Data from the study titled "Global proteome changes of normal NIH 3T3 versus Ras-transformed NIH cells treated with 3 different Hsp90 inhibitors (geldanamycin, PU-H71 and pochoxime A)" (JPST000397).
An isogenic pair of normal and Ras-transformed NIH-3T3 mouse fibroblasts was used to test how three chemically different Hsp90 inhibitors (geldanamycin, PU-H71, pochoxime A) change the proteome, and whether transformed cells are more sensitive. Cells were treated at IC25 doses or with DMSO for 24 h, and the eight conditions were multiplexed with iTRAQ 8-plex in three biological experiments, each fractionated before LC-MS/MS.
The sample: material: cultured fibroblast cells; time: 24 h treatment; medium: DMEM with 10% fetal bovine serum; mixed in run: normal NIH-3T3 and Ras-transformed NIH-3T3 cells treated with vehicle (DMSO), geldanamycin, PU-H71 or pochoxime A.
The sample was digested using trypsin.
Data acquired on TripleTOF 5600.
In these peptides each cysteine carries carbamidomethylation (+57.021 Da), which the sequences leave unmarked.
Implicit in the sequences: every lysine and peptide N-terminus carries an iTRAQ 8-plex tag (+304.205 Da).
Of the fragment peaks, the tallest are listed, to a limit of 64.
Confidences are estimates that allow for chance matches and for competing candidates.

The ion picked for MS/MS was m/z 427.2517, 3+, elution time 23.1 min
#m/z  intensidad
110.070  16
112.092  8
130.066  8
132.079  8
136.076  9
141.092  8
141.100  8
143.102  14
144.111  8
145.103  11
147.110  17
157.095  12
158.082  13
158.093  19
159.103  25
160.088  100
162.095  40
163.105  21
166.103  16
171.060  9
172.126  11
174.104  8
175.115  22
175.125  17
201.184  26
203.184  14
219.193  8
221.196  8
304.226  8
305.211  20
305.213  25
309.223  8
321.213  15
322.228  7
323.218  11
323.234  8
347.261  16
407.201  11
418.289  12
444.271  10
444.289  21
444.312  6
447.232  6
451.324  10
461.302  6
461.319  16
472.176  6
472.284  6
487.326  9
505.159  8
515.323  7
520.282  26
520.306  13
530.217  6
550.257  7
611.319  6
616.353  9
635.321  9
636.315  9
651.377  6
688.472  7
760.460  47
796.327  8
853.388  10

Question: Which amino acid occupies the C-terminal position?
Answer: Arginine, symbol R.

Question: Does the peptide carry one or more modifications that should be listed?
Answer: No, nothing to report.

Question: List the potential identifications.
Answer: RALDLTMR, probability 0.95

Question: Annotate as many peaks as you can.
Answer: b4 (760.460) | y4 (520.282) | y1 (175.115) | tag ion (305.211) | y1-NH3 (158.093) | b1 (461.319) | y3 (407.201) | b3^2 (323.218) | y5 (635.321) | b2-NH3 (515.323)

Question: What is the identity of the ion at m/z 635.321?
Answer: That peak, m/z 635.321, is y5: the last 5 residues (DLTMR), charge 1+.

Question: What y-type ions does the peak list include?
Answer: y1, y3, y4 and y5.

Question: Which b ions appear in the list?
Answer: b1, b3 and b4.